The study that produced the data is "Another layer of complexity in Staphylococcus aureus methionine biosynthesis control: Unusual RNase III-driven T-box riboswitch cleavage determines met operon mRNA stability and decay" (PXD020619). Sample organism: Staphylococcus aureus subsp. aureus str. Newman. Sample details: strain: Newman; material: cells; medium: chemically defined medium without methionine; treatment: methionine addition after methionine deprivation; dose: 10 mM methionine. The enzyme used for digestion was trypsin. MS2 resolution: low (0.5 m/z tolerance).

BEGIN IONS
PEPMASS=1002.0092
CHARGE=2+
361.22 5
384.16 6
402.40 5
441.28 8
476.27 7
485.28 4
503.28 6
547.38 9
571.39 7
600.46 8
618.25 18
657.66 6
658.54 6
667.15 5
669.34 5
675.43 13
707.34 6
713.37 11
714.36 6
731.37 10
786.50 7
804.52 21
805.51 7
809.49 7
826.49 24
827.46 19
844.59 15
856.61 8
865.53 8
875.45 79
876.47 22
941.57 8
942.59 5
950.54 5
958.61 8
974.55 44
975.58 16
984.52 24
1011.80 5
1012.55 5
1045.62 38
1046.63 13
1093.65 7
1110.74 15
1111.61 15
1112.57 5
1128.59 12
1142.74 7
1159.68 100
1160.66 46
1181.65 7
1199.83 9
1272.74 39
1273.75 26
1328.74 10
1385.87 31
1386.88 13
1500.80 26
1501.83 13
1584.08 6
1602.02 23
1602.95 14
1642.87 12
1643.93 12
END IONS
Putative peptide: MNK(+42.01)TDLVNAVAEQADLTK [near certain]
Mods: acetylation on K3; Bond coverage: 9 of 17
Peak labels: 361.22 y3; 476.27 y4; 547.38 y5; 571.39 y11-H2O 2+; 600.46 b11 2+; 658.54 y6-NH3; 675.43 y6; 786.50 y7-H2O; 804.52 y7; 805.51 y7 isotope; 826.49 b7-H2O; 844.59 b7; 875.45 y8; 876.47 y8 isotope; 941.57 b8-NH3; 942.59 b8-NH3 isotope; 958.61 b8; 974.55 y9; 975.58 y9 isotope; 1012.55 b9-NH3; 1045.62 y10; 1046.63 y10 isotope; 1110.74 b10-H2O; 1128.59 b10; 1142.74 y11-NH3; 1159.68 y11; 1160.66 y11 isotope; 1181.65 b11-H2O; 1328.74 b12; 1642.87 b15; 1643.93 b15 isotope